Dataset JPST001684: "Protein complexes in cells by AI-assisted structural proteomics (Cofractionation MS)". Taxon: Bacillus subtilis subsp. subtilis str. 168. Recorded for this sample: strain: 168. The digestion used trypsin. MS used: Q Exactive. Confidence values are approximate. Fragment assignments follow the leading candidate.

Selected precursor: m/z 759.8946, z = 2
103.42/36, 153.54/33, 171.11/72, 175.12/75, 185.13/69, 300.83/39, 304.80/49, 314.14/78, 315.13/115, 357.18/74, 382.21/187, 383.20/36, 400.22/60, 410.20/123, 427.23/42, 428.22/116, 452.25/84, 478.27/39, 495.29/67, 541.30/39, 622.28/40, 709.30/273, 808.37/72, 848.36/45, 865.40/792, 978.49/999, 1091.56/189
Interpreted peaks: 175.12 is y1 +R, 622.28 is y5, 709.30 is y6 +S, 808.37 is y7 +V, 865.40 is y8 +G, 978.49 is y9 +L, 1091.56 is y10 +I, 171.11 is b2 +LG, 357.18 is b4 +AN[+0.9840], 428.22 is b5 +A, 541.30 is b6 +I, 848.36 is y8-NH3, 410.20 is b5-H2O, 185.13 is AI internal, 315.13 is GAN[+0.9840]A internal
Putative peptide: LGAN[+0.9840]AILGVSMAC[+71.0371]AR
Conf.: high
Protein: Enolase (eno, P37869); Residues: 106-120; Protein's organism: Bacillus subtilis